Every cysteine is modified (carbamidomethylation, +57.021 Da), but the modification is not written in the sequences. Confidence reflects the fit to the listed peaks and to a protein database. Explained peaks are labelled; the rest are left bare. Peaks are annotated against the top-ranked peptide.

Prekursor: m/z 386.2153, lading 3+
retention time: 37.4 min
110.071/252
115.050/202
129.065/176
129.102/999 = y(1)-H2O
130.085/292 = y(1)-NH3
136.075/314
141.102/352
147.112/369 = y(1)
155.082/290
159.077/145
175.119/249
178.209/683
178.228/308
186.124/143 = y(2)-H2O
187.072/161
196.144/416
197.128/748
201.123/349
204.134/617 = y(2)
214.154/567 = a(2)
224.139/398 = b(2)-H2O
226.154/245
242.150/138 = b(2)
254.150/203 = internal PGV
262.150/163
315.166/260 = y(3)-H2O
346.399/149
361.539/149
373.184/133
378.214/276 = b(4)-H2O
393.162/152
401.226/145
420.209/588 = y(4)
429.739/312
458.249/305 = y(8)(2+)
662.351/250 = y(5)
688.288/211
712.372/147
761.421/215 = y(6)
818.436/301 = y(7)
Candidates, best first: {"QLPGVK[GG]SEGK": 0.99}
Modifications: a diglycine remnant of ubiquitin on K6 | Share of listed intensity explained: 48% | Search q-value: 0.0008 | Protein: Poly [ADP-ribose] polymerase 1 (PARP1, P09874) | Taxon: Homo sapiens | Residues whose order the peaks leave open: Q1-L2, S7-E8

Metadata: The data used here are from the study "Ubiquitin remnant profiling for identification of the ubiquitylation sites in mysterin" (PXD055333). Taxonomy: Homo sapiens. Sample conditions: strain: HEK293T; material: cells; genotype: mysterin wild type overexpression; extract: K-ε-GG ubiquitin remnant peptide enrichment. Protease for the digest: trypsin. Recorded with HCD fragmentation (instrument: Orbitrap Fusion Lumos).